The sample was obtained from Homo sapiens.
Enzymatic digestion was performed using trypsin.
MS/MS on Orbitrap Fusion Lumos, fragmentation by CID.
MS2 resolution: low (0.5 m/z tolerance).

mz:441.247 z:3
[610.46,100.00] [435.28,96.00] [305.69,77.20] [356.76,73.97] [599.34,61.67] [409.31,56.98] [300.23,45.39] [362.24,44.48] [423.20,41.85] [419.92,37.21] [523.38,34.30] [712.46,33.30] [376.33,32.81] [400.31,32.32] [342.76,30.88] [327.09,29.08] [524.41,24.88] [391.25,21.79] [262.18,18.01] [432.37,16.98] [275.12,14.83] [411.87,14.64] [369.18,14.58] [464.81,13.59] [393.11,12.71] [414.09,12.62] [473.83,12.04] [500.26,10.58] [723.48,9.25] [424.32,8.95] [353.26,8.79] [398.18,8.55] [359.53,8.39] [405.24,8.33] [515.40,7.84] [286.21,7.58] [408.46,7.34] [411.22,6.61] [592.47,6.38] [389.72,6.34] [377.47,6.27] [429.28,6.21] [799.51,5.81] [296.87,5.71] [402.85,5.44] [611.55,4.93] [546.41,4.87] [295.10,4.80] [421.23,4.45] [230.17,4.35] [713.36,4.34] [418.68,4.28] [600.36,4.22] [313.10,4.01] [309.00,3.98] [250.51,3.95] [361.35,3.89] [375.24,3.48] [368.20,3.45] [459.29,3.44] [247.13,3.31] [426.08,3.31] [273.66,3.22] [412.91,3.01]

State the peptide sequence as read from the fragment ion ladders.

Precursor (3+) at m/z 441.247: neutral mass 1320.719 Da.

y ions: C-terminus first, starting mass water plus a proton (19.018):
y1 376.33: +357.31 = K(+229.16)
y2 523.38: +147.05 = tentatively F, or M(+15.99)
y3 610.46: +87.08 = S
y4 723.48: +113.02 = L/I
From the last y ion to the whole peptide (MH+): 598.25 = a gap, left open

Reading from the N-terminal end, the b series starts at a proton (1.007):
b2 275.12: +274.11 = maybe C(+57.02) + N, or H + H; order not shown
b4 500.26: +225.14 = maybe P + Q; order not shown
b5 599.34: +99.08 = V
b6 712.46: +113.12 = L/I
b7 799.51: +87.05 = S
Step from the last b ion to MH+ less water: 504.21 = maybe F + K(+229.16), or K(+229.16) + M(+15.99); order not shown

So far the sequence reads <274.11><225.14>VLS<147.05>K(+229.16), with masses in place of the unread parts. Mass does not tell L from I, so L stands for either.

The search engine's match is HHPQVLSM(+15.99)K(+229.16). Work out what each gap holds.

HH weighs 274.118, for the gap of 274.11.
PQ weighs 225.111, for the gap of 225.14.
M(+15.99) weighs 147.035, for the gap of 147.05.
Peptide mass: 1320.718 Da (calculated).

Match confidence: very high, 99%
Explained peaks: y3 (610.46), parent-H2O+++ (435.28), y3++ (305.69), b6++ (356.76), b5 (599.34), b5++ (300.23), y4++ (362.24), y2 (523.38), b6 (712.46), y1 (376.33), b7++ (400.31), b7-H2O++ (391.25), y2++ (262.18), b2 (275.12), y5++ (411.87), b8-H2O++ (464.81), b8++ (473.83), b4 (500.26), y4 (723.48), y4-H2O++ (353.26), y1 iso1 (377.47), b7 (799.51), y3 iso1 (611.55), b6 iso1 (713.36), b5 iso1 (600.36), a2 (247.13)